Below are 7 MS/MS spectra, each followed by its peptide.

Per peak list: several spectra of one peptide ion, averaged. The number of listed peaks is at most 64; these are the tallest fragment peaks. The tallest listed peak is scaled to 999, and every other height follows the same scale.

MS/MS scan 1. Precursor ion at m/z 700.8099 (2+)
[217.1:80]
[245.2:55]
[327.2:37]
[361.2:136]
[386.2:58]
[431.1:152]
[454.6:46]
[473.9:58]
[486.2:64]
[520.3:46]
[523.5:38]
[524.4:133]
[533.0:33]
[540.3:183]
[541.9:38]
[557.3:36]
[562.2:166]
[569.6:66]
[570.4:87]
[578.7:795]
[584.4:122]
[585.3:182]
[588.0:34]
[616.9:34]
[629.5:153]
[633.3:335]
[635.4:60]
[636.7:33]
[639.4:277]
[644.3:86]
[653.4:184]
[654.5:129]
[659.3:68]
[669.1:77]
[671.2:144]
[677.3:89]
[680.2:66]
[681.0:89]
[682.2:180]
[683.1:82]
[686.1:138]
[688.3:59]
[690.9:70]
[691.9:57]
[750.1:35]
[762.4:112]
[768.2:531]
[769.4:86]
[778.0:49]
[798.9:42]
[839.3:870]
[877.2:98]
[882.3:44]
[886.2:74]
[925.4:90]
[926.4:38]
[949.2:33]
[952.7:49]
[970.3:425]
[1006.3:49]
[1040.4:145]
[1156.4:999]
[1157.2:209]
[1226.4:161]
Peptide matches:
1. IMWMAEDYWR, 99%
Theoretical neutral mass: 1399.6053 Da
Protein match: Sulfide:quinone oxidoreductase, mitochondrial (hmt2, O94284)
Residues whose order the peaks leave open: none
Ion assignments: a2 = 217.1 | b2 = 245.2 | y2 = 361.2 | b3 = 431.1 | y3 = 524.4 | b4 = 562.2 | y8++ = 578.7 | b5 = 633.3 | y4 = 639.4 | y9++ = 644.3 | b6 = 762.4 | y5 = 768.2 | y6 = 839.3 | b7 = 877.2 | y7 = 970.3 | b8 = 1040.4 | y8 = 1156.4 | b9 = 1226.4

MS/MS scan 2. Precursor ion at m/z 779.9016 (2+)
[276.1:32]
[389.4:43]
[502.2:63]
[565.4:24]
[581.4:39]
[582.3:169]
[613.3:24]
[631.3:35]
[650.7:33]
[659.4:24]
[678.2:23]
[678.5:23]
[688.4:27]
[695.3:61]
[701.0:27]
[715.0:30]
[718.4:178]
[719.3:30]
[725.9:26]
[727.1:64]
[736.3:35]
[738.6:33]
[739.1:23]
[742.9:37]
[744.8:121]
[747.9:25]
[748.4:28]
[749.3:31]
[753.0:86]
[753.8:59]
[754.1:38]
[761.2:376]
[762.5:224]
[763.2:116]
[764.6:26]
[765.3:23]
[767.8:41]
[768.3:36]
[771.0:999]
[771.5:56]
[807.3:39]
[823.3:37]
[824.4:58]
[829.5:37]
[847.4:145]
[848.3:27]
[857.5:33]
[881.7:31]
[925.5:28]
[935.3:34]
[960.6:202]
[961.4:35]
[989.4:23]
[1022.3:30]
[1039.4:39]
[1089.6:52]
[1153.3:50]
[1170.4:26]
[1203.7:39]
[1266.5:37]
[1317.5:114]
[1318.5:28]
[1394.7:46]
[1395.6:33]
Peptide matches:
1. QINNELESELLEK, 99%
Theoretical neutral mass: 1557.7886 Da
Protein match: Myosin type-2 heavy chain 1 (myo2, Q9USI6)
Residues whose order the peaks leave open: Q1-I2, E12-K13
Ion assignments: y2 = 276.1 | y3 = 389.4 | y4 = 502.2 | b5-H2O = 581.4 | b5-NH3 = 582.3 | y5-H2O = 613.3 | y5 = 631.3 | y11++ = 659.4 | b6-NH3 = 695.3 | y6 = 718.4 | y6 M+1 = 719.3 | prec-H2O++ = 771.0 | b7-H2O = 823.3 | b7-NH3 = 824.4 | y7-H2O = 829.5 | y7 = 847.4 | y7 M+1 = 848.3 | y8 = 960.6 | y8 M+1 = 961.4 | b9-H2O = 1039.4 | y9 = 1089.6 | y10 = 1203.7 | y11 = 1317.5 | y11 M+1 = 1318.5 | b12-H2O = 1394.7

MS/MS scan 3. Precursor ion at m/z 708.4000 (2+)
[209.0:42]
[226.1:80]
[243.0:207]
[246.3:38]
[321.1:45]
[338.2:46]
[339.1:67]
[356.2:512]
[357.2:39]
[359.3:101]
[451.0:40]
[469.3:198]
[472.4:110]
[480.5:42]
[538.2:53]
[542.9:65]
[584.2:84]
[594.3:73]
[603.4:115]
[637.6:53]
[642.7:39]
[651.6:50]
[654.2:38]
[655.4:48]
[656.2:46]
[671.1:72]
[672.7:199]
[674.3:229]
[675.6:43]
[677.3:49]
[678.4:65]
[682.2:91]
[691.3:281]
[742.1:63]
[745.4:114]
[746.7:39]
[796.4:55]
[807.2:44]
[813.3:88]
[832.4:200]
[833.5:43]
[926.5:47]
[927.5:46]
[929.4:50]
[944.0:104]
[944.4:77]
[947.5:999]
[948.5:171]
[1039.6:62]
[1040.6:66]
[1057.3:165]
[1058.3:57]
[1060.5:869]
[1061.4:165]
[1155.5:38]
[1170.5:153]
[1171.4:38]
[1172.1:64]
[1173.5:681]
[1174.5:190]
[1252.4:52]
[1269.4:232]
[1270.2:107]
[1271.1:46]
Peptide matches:
1. NQLIDSAAMLLVK, 99%
Theoretical neutral mass: 1414.7854 Da
Protein match: 3-isopropylmalate dehydrogenase (leu1, P18869)
Residues whose order the peaks leave open: N1-Q2
Ion assignments: b2-NH3 = 226.1 | b2 = 243.0 | b3-NH3 = 339.1 | b3 = 356.2 | b3 M+1 = 357.2 | y3 = 359.3 | b4 = 469.3 | y4 = 472.4 | b5 = 584.2 | y5 = 603.4 | b6-NH3 = 654.2 | b6 = 671.1 | y6 = 674.3 | b7 = 742.1 | y7 = 745.4 | b8-NH3 = 796.4 | b8 = 813.3 | y8 = 832.4 | y8 M+1 = 833.5 | b9-H2O = 926.5 | y9-H2O = 929.4 | b9 = 944.4 | y9 = 947.5 | y9 M+1 = 948.5 | b10-H2O = 1039.6 | b10 = 1057.3 | b10 M+1 = 1058.3 | y10 = 1060.5 | y10 M+1 = 1061.4 | y11-H2O = 1155.5 | b11 = 1170.5 | b11 M+1 = 1171.4 | y11 = 1173.5 | y11 M+1 = 1174.5 | b12 = 1269.4

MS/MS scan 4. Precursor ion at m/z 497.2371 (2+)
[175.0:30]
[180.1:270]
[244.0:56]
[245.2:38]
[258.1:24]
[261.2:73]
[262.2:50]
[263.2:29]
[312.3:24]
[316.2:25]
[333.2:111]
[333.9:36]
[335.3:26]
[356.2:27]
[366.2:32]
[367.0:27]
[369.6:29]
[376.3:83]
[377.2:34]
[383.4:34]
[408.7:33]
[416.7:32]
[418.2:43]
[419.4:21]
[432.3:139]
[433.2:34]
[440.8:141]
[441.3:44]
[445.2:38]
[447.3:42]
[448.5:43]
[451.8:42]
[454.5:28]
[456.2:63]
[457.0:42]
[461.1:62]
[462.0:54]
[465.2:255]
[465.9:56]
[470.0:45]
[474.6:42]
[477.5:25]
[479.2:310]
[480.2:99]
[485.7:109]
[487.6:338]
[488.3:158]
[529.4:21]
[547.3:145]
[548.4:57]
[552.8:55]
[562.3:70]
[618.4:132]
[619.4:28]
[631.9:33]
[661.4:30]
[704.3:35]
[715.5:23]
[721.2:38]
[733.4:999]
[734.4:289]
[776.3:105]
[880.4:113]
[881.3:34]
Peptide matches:
1. IM(ox)DADVASR, 99%
Theoretical neutral mass: 992.4597 Da
Protein match: 1,3-beta-glucan synthase component bgs3 (bgs3, Q9P377)
Residues whose order the peaks leave open: S8-R9
Ion assignments: b2 = 261.2 | y2 = 262.2 | y3-NH3 = 316.2 | y3 = 333.2 | b3 = 376.3 | y4 = 432.3 | y4 M+1 = 433.2 | y8++ = 440.8 | b4 = 447.3 | prec-H2O++ = 488.3 | y5-H2O = 529.4 | y5 = 547.3 | y5 M+1 = 548.4 | b5 = 562.3 | y6 = 618.4 | y6 M+1 = 619.4 | b6 = 661.4 | y7 = 733.4 | y7 M+1 = 734.4 | y8 = 880.4 | y8 M+1 = 881.3

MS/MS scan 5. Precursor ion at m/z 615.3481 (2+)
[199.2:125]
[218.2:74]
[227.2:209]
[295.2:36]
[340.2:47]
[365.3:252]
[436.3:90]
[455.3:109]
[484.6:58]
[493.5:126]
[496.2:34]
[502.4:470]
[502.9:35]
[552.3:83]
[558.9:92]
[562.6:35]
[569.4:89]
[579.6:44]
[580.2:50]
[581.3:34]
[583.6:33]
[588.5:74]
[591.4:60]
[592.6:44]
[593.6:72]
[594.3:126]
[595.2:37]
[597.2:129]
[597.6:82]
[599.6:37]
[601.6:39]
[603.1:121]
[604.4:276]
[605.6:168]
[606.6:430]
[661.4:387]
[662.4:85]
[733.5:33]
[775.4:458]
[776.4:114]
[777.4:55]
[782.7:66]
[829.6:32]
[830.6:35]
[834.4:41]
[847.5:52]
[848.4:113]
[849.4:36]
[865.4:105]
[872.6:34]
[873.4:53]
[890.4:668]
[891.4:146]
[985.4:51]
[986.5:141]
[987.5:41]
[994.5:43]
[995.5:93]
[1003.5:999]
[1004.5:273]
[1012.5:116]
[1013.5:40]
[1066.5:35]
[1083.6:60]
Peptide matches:
1. LLLDNGPAAFAK, 99%
Theoretical neutral mass: 1228.6816 Da
Protein match: Pyruvate carboxylase (pyr1, Q9UUE1)
Residues whose order the peaks leave open: P7-A8
Ion assignments: a2 = 199.2 | y2 = 218.2 | b2 = 227.2 | b3 = 340.2 | y3 = 365.3 | y4 = 436.3 | b4 = 455.3 | y10-H2O++ = 493.5 | y10++ = 502.4 | b5-NH3 = 552.3 | y11++ = 558.9 | b5 = 569.4 | y6 = 604.4 | prec-H2O++ = 606.6 | y7 = 661.4 | y7 M+1 = 662.4 | y8 = 775.4 | b9-H2O = 847.5 | b9-NH3 = 848.4 | b9-NH3 M+1 = 849.4 | b9 = 865.4 | y9-NH3 = 873.4 | y9 = 890.4 | y9 M+1 = 891.4 | y10-NH3 = 986.5 | y10-NH3 M+1 = 987.5 | b10-H2O = 994.5 | b10-NH3 = 995.5 | y10 = 1003.5 | y10 M+1 = 1004.5 | b10 = 1012.5 | b10 M+1 = 1013.5 | b11-NH3 = 1066.5 | b11 = 1083.6

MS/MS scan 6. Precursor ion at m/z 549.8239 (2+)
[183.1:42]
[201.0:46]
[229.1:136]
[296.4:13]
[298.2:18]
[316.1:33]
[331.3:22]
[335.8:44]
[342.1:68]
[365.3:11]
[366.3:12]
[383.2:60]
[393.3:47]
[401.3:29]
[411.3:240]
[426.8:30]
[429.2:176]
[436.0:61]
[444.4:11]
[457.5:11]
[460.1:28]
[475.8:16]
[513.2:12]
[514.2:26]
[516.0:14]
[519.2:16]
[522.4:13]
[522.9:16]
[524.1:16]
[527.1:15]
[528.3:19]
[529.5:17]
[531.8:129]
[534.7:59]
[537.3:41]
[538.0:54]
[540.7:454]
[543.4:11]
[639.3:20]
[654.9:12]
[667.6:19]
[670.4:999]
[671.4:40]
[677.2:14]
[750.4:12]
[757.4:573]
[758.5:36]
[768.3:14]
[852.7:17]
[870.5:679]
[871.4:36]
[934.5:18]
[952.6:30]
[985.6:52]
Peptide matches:
1. LDLSPIELAK, 99%
Theoretical neutral mass: 1097.6332 Da
Protein match: Ribose-5-phosphate isomerase (rki1, Q9UTL3)
Residues whose order the peaks leave open: P5-I6, L8-A9
Ion assignments: b2 = 229.1 | y3 = 331.3 | y6++ = 335.8 | b3 = 342.1 | a4 = 401.3 | b4-H2O = 411.3 | y8-H2O++ = 426.8 | b4 = 429.2 | prec-H2O++ = 540.7 | b6 = 639.3 | y6 = 670.4 | y6 M+1 = 671.4 | y7 = 757.4 | y7 M+1 = 758.5 | y8 = 870.5 | y8 M+1 = 871.4 | b9 = 952.6 | y9 = 985.6

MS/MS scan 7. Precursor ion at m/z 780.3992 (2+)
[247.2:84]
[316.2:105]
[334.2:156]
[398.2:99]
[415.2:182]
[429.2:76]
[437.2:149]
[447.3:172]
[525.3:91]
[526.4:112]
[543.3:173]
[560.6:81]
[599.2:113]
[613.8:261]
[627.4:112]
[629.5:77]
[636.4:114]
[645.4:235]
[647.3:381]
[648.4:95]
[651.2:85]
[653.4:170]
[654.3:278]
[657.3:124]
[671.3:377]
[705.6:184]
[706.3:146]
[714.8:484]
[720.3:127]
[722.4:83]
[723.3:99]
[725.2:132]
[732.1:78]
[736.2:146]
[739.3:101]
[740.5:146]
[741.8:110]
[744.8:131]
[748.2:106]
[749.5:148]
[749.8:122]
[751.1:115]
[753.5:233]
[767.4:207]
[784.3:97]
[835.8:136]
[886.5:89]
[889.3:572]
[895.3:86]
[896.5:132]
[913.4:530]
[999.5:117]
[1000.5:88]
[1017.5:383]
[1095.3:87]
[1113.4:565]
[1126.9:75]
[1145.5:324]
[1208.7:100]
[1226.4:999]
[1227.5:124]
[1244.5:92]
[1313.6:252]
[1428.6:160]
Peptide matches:
1. SGGNVQGAIESLLSDL, 99%
Theoretical neutral mass: 1558.7839 Da
Protein match: Deubiquitination-protection protein dph1 (dph1, Q10169)
Residues whose order the peaks leave open: S1-N4, G7-A8, S11-L12
Ion assignments: y2 = 247.2 | b4 or y3-H2O = 316.2 | y3 = 334.2 | b5-NH3 = 398.2 | b5 = 415.2 | y4-H2O = 429.2 | y4 = 447.3 | b6-H2O = 525.3 | b6 = 543.3 | y6-H2O = 629.5 | y6 = 647.3 | y6 M+1 = 648.4 | b8-H2O = 653.4 | b8-NH3 = 654.3 | b8 = 671.3 | b9-NH3 = 767.4 | b9 = 784.3 | y8 = 889.3 | b10-H2O = 895.3 | b10-NH3 = 896.5 | b10 = 913.4 | y10-H2O = 999.5 | y10 = 1017.5 | b12 = 1113.4 | y11 = 1145.5 | b13-H2O = 1208.7 | b13 = 1226.4 | b13 M+1 = 1227.5 | y12 = 1244.5 | b14 = 1313.6 | b15 = 1428.6

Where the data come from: Origin (species): Schizosaccharomyces pombe. The fragmentation method was CID. Low-resolution MS/MS; allow 0.5 m/z on fragment masses.